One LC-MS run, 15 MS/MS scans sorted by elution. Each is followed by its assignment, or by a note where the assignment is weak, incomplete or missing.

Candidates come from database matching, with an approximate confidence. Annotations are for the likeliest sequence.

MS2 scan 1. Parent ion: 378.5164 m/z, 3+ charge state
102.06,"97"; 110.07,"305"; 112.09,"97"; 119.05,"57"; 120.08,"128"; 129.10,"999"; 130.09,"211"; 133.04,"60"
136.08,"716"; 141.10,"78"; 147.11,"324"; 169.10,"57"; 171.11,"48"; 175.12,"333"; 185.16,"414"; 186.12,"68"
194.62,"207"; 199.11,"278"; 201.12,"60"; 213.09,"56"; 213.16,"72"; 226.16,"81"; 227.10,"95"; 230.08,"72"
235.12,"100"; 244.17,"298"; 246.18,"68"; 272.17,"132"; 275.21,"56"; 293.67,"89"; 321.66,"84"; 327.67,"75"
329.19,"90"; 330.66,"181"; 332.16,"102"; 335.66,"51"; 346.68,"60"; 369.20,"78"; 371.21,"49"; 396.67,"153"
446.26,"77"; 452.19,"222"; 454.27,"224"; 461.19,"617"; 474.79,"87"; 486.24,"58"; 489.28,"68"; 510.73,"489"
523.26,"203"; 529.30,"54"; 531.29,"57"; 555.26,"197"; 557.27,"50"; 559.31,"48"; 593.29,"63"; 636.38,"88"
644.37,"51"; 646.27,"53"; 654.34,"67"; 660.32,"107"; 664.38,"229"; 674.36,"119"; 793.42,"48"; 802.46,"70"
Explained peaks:
175.12: y(1) +R
194.62: y(3)^2 +GR
332.16: y(5)^2 +C[+57.0215]N[+0.9840]
396.67: y(6)^2 +E
461.19: y(7)^2 +E
510.73: y(8)^2 +V
213.16: b(2) +LV
371.21: y(3)-17
486.24: y(4)-17
646.27: y(5)-17
452.19: y(7)-18^2
185.16: a(2)
102.06: immonium E
112.09: immonium R-17
133.04: immonium C(cam)
Leading candidate: LVEEC[+57.0215]N[+0.9840]GRR (confidence 99%)
Modified residues: carbamidomethylation on C5 and deamidation on N6 | Bond coverage: 6 of 8

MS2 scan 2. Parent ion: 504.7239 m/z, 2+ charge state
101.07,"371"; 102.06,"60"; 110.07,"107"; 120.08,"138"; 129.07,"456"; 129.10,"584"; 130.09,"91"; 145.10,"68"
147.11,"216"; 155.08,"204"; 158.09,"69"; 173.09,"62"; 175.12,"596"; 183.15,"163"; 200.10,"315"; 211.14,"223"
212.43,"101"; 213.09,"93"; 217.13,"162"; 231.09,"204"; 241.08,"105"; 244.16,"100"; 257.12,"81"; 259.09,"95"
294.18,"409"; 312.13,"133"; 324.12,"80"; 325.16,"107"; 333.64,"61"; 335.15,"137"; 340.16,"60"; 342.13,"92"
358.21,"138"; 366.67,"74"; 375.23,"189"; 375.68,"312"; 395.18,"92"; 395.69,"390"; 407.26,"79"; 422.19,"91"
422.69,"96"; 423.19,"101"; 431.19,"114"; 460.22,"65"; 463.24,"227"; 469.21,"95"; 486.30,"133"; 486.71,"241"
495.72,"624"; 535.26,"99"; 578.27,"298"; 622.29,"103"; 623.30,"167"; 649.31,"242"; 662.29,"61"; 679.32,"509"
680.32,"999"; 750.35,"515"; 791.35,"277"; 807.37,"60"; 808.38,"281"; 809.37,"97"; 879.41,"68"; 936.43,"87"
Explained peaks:
175.12: y(1) +R
335.15: y(2) +C[+57.0215]
463.24: y(3) +K
578.27: y(4) +D
649.31: y(5) +A
325.16: y(5)^2
750.35: y(6) +T
375.68: y(6)^2
879.41: y(7) +E
259.09: b(2) +EE
158.09: y(1)-17
366.67: y(6)-18^2
431.19: y(7)-18^2
241.08: b(2)-18
342.13: b(3)-18
102.06: a(1)
231.09: a(2)
495.72: precursor-18^2
Leading candidate: EETADKC[+57.0215]R (confidence 99%)
Modified residues: carbamidomethylation on C7 | Bond coverage: 7 of 7 | Peptide ends: one end was not made by the enzyme

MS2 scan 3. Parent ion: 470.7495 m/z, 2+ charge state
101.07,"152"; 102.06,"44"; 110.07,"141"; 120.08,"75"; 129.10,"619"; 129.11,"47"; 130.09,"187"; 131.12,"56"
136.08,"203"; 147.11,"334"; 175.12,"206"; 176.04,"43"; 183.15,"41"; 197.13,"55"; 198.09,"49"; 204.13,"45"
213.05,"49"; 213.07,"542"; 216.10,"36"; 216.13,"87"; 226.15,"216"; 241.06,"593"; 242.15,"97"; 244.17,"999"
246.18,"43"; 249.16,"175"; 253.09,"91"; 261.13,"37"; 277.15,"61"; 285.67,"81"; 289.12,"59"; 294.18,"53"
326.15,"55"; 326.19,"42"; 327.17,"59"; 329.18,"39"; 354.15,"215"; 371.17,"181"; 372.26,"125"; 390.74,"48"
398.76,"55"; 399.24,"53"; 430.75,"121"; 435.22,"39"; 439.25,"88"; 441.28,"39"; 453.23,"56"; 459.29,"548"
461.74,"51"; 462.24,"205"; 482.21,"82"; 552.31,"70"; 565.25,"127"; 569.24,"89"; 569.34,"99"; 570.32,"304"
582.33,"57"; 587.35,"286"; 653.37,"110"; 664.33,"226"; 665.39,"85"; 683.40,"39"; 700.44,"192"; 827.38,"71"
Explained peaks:
147.11: y(1) +K
244.17: y(2) +P
372.26: y(3) +K
459.29: y(4) +S
587.35: y(5) +Q
294.18: y(5)^2
700.44: y(6) +L
241.06: b(2) +C[+39.9949]P
354.15: b(3) +L
482.21: b(4) +Q
569.24: b(5) +S
129.10: y(1)-18
130.09: y(1)-17
226.15: y(2)-18
441.28: y(4)-18
569.34: y(5)-18
570.32: y(5)-17
285.67: y(5)-17^2
390.74: y(7)-17^2
213.07: a(2)
461.74: precursor-18^2
462.24: precursor-17^2
198.09: int. QS-18
216.10: int. QS
216.13: int. SK
242.15: int. LQ
329.18: int. LQS
101.07: immonium Q
Leading candidate: C[+39.9949]PLQSKPK (confidence 75%)

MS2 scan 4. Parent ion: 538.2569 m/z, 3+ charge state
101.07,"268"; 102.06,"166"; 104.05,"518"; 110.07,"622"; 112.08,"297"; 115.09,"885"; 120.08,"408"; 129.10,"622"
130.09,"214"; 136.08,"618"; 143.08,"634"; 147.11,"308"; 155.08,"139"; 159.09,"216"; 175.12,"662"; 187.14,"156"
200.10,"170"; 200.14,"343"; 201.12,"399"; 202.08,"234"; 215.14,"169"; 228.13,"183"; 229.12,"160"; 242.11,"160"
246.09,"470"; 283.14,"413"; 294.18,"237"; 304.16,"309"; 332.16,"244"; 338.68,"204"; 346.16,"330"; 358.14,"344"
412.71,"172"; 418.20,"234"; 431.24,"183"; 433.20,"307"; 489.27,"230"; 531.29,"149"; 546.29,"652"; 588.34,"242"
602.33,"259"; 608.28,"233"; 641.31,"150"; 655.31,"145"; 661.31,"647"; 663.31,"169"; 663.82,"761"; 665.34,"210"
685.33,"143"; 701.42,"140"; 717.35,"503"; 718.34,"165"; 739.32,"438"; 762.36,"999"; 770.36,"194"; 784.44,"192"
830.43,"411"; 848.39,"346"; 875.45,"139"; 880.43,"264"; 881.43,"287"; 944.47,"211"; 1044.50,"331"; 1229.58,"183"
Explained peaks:
147.11: y(1) +K
294.18: y(2) +F
431.24: y(3) +H
665.34: y(5) +SF
880.43: y(7) +SQ
663.31: y(11)^2
143.08: b(2) +AA
200.10: b(3) +G
129.10: y(1)-18
130.09: y(1)-17
762.36: y(14)-17^2
115.09: a(2)
242.11: int. GSP
283.14: int. PGQ
101.07: immonium Q
110.07: immonium H
120.08: immonium F
136.08: immonium Y
663.82: y(11)^2 iso1
881.43: y(7) iso1
Leading candidate: AAGSPGQYSQSFHFK with an M+1 precursor (confidence 99%)
Modified residues: none | Bond coverage: 8 of 14

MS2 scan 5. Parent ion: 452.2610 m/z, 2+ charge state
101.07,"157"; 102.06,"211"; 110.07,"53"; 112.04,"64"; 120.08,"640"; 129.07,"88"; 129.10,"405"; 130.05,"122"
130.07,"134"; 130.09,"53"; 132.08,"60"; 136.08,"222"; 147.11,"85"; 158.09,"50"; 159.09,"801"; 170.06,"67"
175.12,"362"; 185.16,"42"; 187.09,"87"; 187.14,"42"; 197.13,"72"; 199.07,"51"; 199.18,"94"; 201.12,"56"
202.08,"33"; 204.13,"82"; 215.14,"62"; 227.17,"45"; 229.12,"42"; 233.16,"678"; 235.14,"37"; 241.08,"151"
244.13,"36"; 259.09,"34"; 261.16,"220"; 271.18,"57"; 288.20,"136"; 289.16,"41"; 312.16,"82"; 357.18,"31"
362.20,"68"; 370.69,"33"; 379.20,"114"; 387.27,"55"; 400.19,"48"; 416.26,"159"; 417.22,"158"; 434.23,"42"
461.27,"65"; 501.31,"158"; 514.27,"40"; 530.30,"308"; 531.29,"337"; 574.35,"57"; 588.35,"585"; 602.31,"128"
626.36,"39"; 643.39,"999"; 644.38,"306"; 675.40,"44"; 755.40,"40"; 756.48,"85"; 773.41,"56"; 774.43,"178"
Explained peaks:
147.11: y(1) +K
362.20: y(3) +SQ
461.27: y(4) +V
574.35: y(5) +L
675.40: y(6) +T
229.12: b(2) +[+27.9949]-SL
129.10: y(1)-18
130.09: y(1)-17
312.16: b(3)-18
201.12: a(2)
101.07: immonium Q
Leading candidate: [+27.9949]-SLTLVSQK (confidence 30%); alternatively S[+27.9949]LTLVSQK (confidence 5%)

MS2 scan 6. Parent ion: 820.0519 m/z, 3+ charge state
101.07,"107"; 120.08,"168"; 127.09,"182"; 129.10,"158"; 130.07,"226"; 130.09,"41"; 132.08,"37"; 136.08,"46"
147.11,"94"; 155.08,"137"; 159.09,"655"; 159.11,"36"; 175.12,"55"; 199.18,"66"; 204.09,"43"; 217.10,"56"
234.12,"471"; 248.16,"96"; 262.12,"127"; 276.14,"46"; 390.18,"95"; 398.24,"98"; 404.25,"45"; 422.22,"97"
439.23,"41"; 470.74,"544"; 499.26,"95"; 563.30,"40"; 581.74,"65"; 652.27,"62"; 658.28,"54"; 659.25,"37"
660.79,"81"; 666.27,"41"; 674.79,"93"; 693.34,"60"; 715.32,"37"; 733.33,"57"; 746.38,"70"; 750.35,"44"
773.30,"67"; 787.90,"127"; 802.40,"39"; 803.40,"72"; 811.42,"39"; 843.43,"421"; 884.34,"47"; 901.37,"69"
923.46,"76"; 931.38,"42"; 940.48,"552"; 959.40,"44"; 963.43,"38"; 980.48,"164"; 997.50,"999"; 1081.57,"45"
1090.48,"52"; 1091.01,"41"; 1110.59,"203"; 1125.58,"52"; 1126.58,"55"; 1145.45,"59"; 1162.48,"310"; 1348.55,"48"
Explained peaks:
147.11: y(1) +K
248.16: y(2) +T
404.25: y(4) +GV
746.38: y(7) +NNN
843.43: y(8) +P
422.22: y(8)^2
940.48: y(9) +P
470.74: y(9)^2
997.50: y(10) +G
499.26: y(10)^2
1110.59: y(11) +I
262.12: b(2) +NF
390.18: b(3) +Q
1162.48: b(10)
581.74: b(10)^2
1348.55: b(11) +W
674.79: b(11)^2
129.10: y(1)-18
130.09: y(1)-17
923.46: y(9)-17
980.48: y(10)-17
1145.45: b(10)-17
666.27: b(11)-17^2
234.12: a(2)
127.09: int. GP-28
155.08: int. GP
276.14: int. FQ
101.07: immonium Q
120.08: immonium F
159.09: immonium W
Leading candidate: NFQN[+0.9840]GKDQNDWIGPPNNNGVTK (confidence 80%); alternatively NFQNGKDQN[+0.9840]DWIGPPNNNGVTK (confidence 10%)

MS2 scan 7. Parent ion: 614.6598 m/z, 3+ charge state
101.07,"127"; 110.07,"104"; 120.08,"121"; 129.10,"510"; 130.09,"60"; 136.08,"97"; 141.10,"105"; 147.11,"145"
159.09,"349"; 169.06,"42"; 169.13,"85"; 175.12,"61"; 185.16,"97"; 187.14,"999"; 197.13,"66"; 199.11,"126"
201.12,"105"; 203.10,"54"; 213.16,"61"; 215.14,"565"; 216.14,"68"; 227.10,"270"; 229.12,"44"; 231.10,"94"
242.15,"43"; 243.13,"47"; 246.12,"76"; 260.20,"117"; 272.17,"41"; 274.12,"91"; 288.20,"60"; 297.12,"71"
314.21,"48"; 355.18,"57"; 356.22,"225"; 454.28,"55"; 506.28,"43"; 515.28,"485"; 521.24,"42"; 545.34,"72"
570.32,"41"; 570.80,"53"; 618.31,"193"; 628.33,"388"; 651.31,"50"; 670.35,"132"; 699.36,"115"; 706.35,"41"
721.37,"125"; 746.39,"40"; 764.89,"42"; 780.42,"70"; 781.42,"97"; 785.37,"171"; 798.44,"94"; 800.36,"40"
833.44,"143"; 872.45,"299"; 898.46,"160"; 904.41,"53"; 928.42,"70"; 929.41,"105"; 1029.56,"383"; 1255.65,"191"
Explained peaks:
147.11: y(1) +K
618.31: y(6)
833.44: y(8) +SK
1029.56: y(10) +PV
515.28: y(10)^2
1255.65: y(12) +PE
628.33: y(12)^2
721.37: y(13)^2 +W
764.89: y(14)^2 +S
215.14: b(2) +TL
314.21: b(3) +V
129.10: y(1)-18
130.09: y(1)-17
216.14: y(2)-18
506.28: y(10)-18^2
570.80: y(11)-18^2
197.13: b(2)-18
187.14: a(2)
185.16: int. LV-28
199.11: int. PE-28
213.16: int. LV
227.10: int. PE
246.12: int. SW-28
274.12: int. SW
159.09: immonium W
Leading candidate: TLVSWPEPVSKPESASK (confidence 99%)
Modified residues: none | Bond coverage: 8 of 16

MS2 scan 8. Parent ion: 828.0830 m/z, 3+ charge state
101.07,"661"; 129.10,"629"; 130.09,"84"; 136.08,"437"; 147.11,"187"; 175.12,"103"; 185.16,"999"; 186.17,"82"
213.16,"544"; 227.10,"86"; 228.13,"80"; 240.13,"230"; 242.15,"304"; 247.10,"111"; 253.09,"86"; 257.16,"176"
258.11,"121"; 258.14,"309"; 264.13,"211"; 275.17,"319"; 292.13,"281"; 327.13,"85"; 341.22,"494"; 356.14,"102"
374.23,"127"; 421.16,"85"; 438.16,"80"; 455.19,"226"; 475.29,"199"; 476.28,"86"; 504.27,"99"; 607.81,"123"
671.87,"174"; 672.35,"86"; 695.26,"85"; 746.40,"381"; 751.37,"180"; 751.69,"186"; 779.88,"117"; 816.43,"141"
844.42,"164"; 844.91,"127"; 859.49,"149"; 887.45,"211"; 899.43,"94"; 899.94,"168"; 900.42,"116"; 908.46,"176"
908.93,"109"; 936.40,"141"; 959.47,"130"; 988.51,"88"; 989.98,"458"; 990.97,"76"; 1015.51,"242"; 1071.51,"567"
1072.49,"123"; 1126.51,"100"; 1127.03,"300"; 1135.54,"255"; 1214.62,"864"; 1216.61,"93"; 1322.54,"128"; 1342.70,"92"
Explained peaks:
147.11: y(1) +K
275.17: y(2) +Q
475.29: y(4) +TV
746.40: y(7) +GS[+27.9949]V
859.49: y(8) +L
1214.62: y(11) +PEE
671.87: y(12)^2 +K
844.42: y(15)^2 +ESE
908.46: y(16)^2 +Q
989.98: y(17)^2 +Y
1071.51: y(18)^2 +Y
1135.54: y(19)^2 +Q
213.16: b(2) +VL
341.22: b(3) +Q
129.10: y(1)-18
130.09: y(1)-17
257.16: y(2)-18
258.14: y(2)-17
672.35: y(6)-17
899.94: y(16)-17^2
1127.03: y(19)-17^2
185.16: a(2)
227.10: int. PE
228.13: int. VQ
242.15: int. LQ
264.13: int. QY-28
292.13: int. QY
455.19: int. QYY
101.07: immonium Q
136.08: immonium Y
Leading candidate: VLQYYQESEKPEELGS[+27.9949]VTVQK (confidence 85%)
Modified residues: formylation on S16 | Bond coverage: 12 of 20

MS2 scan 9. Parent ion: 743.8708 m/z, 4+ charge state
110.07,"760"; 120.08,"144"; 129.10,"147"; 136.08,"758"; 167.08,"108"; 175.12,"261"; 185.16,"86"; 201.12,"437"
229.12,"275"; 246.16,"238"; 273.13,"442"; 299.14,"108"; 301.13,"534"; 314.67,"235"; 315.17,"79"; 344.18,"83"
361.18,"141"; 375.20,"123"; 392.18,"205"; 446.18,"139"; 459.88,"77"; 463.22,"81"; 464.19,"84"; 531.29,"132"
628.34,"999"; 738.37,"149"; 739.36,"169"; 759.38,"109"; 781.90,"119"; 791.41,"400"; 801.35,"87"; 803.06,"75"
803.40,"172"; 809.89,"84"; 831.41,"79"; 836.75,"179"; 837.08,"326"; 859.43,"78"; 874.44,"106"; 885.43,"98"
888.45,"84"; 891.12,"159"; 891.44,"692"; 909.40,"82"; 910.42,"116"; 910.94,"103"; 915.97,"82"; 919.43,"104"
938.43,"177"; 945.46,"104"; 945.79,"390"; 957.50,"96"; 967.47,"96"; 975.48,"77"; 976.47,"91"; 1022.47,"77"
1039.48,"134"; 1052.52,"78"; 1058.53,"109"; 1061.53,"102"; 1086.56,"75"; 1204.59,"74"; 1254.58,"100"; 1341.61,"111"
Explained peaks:
175.12: y(1) +R
781.90: y(12)^2
888.45: y(14)^2 +NV
1058.53: y(17)^2 +PNE
738.37: y(18)^3 +P
110.07: immonium H
120.08: immonium F
Leading candidate: [+27.9949]-GFGGVQVSPPNENVVVHNPSRPWWER (confidence 20%); alternatively GFGGVQVS[+27.9949]PPNENVVVHNPSRPWWER (confidence 15%)

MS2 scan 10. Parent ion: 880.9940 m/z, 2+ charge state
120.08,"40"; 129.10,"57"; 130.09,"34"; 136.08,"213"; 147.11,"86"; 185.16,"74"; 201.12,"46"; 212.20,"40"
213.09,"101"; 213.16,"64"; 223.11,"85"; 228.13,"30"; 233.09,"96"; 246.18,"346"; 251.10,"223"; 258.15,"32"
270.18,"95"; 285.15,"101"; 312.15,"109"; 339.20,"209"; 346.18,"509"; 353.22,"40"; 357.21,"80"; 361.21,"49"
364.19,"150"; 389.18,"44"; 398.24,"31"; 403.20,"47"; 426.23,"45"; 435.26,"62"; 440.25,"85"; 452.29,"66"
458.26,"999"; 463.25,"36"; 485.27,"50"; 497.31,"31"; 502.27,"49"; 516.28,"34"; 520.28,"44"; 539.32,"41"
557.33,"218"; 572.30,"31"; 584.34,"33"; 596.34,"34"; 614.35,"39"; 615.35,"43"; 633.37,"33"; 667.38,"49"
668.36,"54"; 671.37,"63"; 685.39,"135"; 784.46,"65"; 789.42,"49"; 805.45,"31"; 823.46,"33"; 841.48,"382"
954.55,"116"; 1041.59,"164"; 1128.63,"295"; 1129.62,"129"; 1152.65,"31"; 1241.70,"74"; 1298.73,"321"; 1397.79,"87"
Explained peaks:
147.11: y(1) +K
246.18: y(2) +V
361.21: y(3) +D
458.26: y(4) +P
557.33: y(5) +V
685.39: y(6) +Q
784.46: y(7) +V
841.48: y(8) +G
954.55: y(9) +L
1041.59: y(10) +S
1128.63: y(11) +S
1241.70: y(12) +L
1298.73: y(13) +G
1397.79: y(14) +V
251.10: b(2) +YS
364.19: b(3) +I
463.25: b(4) +V
520.28: b(5) +G
633.37: b(6) +L
129.10: y(1)-18
130.09: y(1)-17
440.25: y(4)-18
539.32: y(5)-18
667.38: y(6)-18
668.36: y(6)-17
823.46: y(8)-18
233.09: b(2)-18
346.18: b(3)-18
502.27: b(5)-18
615.35: b(6)-18
789.42: b(8)-18
223.11: a(2)
435.26: a(4)
185.16: int. IV-28
201.12: int. SI
213.09: int. PD
213.16: int. IV
228.13: int. VQ
258.15: int. GLS
270.18: int. IVG
285.15: int. GVQ
312.15: int. VPD
357.21: int. SIVG
398.24: int. LGVQ
136.08: immonium Y
Leading candidate: YSIVGLSSLGVQVPDVK (confidence 99%)
Modified residues: none | Bond coverage: 15 of 16 | Peptide ends: one end was not made by the enzyme

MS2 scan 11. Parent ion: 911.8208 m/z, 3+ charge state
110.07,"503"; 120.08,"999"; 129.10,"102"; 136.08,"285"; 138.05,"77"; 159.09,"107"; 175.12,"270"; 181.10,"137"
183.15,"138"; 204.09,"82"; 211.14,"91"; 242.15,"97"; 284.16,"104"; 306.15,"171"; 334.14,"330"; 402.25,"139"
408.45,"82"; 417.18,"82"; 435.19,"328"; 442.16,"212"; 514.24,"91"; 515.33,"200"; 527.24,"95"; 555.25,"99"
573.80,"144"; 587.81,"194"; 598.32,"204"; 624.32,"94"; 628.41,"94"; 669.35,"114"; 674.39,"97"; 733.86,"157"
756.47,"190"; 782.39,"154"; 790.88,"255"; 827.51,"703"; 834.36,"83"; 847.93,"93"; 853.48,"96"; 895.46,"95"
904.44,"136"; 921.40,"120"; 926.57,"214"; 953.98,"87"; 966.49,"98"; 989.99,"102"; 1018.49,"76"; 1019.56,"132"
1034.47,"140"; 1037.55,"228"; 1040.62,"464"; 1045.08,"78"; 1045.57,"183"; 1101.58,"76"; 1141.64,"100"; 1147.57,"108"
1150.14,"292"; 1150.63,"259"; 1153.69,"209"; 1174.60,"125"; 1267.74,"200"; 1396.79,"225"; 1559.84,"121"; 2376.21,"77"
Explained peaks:
175.12: y(1) +R
402.25: y(3) +LN
515.33: y(4) +L
628.41: y(5) +L
756.47: y(6) +Q
827.51: y(7) +A
926.57: y(8) +V
1040.62: y(9) +N
1153.69: y(10) +L
1267.74: y(11) +N
1396.79: y(12) +E
1559.84: y(13) +Y
1045.08: y(18)^2
1150.14: y(20)^2 +PL
334.14: b(3) +[+27.9949]-TGF
435.19: b(4) +T
782.39: b(7) +PLH
895.46: b(8) +I
966.49: b(9) +A
1037.55: b(10) +A
1174.60: b(11) +H
587.81: b(11)^2
733.86: b(13)^2 +YE
790.88: b(14)^2 +N
904.44: b(16)^2 +LN
953.98: b(17)^2 +V
1141.64: y(20)-17^2
417.18: b(4)-18
514.24: b(5)-18
306.15: a(3)
183.15: int. PL-28
211.14: int. PL
242.15: int. QL
110.07: immonium H
120.08: immonium F
136.08: immonium Y
Leading candidate: [+27.9949]-TGFTPLHIAAHYENLNVAQLLLNR (confidence 75%); alternatively T[+27.9949]GFTPLHIAAHYENLNVAQLLLNR (confidence 5%); alternatively TGFT[+27.9949]PLHIAAHYENLNVAQLLLNR (confidence 5%)

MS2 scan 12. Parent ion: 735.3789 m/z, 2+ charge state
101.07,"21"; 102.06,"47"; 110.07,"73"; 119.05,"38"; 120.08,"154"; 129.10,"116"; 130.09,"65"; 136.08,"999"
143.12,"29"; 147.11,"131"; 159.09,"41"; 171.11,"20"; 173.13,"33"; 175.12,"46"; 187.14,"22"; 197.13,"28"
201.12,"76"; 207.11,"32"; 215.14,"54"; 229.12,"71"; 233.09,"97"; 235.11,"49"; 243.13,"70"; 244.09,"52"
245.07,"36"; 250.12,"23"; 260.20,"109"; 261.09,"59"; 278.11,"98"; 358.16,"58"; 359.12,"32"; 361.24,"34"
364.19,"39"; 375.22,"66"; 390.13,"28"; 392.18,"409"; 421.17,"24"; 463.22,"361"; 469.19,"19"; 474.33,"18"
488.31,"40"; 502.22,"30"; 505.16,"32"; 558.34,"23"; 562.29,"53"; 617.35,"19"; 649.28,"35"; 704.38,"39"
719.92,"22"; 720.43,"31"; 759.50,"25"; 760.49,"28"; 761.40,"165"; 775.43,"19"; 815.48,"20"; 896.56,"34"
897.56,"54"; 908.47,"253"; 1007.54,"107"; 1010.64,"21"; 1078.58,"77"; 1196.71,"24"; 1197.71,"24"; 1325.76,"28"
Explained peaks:
147.11: y(1) +K
260.20: y(2) +L
375.22: y(3) +D
488.31: y(4) +I
617.35: y(5) +E
704.38: y(6) +S
761.40: y(7) +G
908.47: y(8) +F
1007.54: y(9) +V
1078.58: y(10) +A
229.12: b(2) +[+27.9949]-SI
392.18: b(3) +Y
463.22: b(4) +A
562.29: b(5) +V
129.10: y(1)-18
130.09: y(1)-17
201.12: a(2)
364.19: a(3)
143.12: int. AV-28
171.11: int. AV
207.11: int. YA-28
215.14: int. EI-28
235.11: int. YA
243.13: int. EI
358.16: int. EID
421.17: int. FGSE
102.06: immonium E
120.08: immonium F
136.08: immonium Y
Leading candidate: [+27.9949]-SIYAVFGSEIDLK (confidence 90%)
Modified residues: formylation on the N-terminus | Bond coverage: 11 of 12

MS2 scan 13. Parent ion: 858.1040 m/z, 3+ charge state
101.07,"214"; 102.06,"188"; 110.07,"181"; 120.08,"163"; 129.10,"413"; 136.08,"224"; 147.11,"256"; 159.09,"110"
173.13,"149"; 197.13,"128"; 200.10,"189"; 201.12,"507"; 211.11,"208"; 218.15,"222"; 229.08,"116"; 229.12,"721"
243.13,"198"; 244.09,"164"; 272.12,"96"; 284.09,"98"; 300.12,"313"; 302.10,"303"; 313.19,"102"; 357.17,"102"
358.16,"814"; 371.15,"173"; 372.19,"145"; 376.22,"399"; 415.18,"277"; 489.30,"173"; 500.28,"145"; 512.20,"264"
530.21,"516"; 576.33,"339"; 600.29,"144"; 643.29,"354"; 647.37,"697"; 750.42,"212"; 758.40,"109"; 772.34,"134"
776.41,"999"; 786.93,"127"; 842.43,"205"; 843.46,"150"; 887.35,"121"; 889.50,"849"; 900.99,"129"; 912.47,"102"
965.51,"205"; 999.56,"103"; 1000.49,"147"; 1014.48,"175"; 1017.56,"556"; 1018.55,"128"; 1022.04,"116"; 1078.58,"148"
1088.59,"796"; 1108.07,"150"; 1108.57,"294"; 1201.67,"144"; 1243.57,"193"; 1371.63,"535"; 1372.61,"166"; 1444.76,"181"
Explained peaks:
147.11: y(1) +K
218.15: y(2) +A
376.22: y(4) +SA
489.30: y(5) +L
576.33: y(6) +S
647.37: y(7) +A
776.41: y(8) +E
889.50: y(9) +L
1017.56: y(10) +Q
1088.59: y(11) +A
1201.67: y(12) +I
1444.76: y(14) +DQ
786.93: y(15)^2 +K
900.99: y(17)^2 +DL
965.51: y(18)^2 +E
1022.04: y(19)^2 +L
1108.07: y(21)^2 +GD
229.12: b(2) +[+27.9949]-SL
358.16: b(3) +E
415.18: b(4) +G
530.21: b(5) +D
643.29: b(6) +L
772.34: b(7) +E
887.35: b(8) +D
1243.57: b(11) +LKD
1371.63: b(12) +Q
129.10: y(1)-18
758.40: y(8)-18
999.56: y(10)-18
500.28: y(10)-18^2
211.11: b(2)-18
512.20: b(5)-18
201.12: a(2)
200.10: int. AQ
243.13: int. LE
244.09: int. DQ
313.19: int. QIA
357.17: int. DQI
372.19: int. KDQ
101.07: immonium Q
102.06: immonium E
1108.57: y(21)^2 iso1
Leading candidate: [+27.9949]-SLEGDLEDLKDQIAQLEASLSAAK (confidence 90%)
Modified residues: formylation on the N-terminus | Bond coverage: 21 of 23

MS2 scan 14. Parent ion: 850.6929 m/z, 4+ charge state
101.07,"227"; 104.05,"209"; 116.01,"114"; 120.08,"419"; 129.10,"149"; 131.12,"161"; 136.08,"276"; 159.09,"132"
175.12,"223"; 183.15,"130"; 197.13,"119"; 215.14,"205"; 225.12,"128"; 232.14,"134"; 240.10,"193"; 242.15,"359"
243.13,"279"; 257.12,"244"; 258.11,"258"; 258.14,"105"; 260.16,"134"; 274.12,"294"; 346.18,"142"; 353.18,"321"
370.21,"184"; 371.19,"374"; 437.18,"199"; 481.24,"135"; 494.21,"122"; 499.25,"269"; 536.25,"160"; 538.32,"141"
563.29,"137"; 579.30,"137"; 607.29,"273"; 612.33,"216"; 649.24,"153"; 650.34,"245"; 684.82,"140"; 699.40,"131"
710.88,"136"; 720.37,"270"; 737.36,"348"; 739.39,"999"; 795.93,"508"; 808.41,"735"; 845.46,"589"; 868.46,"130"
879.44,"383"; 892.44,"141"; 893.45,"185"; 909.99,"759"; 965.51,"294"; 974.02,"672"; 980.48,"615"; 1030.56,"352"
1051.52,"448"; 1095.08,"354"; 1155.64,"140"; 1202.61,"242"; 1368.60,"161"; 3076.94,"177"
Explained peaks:
175.12: y(1) +R
232.14: y(2) +G
538.32: y(9)^2
710.88: y(12)^2 +ETD
739.39: y(13)^2 +G
795.93: y(14)^2 +L
845.46: y(15)^2 +V
909.99: y(16)^2 +E
974.02: y(17)^2 +Q
1030.56: y(18)^2 +L
1095.08: y(19)^2 +E
1202.61: y(21)^2 +SQ
243.13: b(2) +[+27.9949]-TL
371.19: b(3) +Q
499.25: b(4) +Q
612.33: b(5) +L
868.46: b(7) +QQ
965.51: y(17)-17^2
225.12: b(2)-18
353.18: b(3)-18
481.24: b(4)-18
215.14: a(2)
240.10: int. QE-18
242.15: int. LQ
257.12: int. QQ
258.11: int. QE
370.21: int. LQQ
101.07: immonium Q
120.08: immonium F
Leading candidate: [+27.9949]-TLQQLQQQSQELQEVLGETDRFLSQVLGR (confidence 65%); alternatively T[+27.9949]LQQLQQQSQELQEVLGETDRFLSQVLGR (confidence 15%)

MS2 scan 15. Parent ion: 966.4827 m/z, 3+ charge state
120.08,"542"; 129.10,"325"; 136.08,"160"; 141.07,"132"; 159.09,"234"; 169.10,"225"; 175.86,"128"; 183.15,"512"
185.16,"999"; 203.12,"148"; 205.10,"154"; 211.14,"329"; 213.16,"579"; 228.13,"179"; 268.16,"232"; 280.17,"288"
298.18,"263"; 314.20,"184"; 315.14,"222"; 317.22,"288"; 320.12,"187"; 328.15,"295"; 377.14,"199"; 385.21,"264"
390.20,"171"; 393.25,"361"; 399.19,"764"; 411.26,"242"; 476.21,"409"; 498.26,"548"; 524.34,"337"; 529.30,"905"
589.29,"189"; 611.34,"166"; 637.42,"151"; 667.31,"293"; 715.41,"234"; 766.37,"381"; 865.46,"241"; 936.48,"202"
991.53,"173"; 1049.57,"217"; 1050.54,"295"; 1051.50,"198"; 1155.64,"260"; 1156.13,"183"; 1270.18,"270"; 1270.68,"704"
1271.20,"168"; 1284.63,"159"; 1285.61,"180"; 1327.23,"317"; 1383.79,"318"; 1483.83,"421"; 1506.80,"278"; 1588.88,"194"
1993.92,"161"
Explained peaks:
390.20: y(3) +TNR
667.31: y(5) +NY
766.37: y(6) +V
865.46: y(7) +V
936.48: y(8) +A
1050.54: y(9) +N
1284.63: y(11) +SF
328.15: b(3) +[+27.9949]-TTP
399.19: b(4) +A
498.26: b(5) +V
611.34: b(6) +L
268.16: int. PAV
120.08: immonium F
136.08: immonium Y
159.09: immonium W
Leading candidate: [+27.9949]-TTPAVLFWQWINQSFNAVVNYTNR (confidence 40%)

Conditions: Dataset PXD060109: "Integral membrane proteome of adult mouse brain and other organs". The material is from Mus musculus. Sample details: genotype: wild type; material: spleen; extract: integral membrane fraction (carbonate-extracted); time: adult. The digestion used trypsin.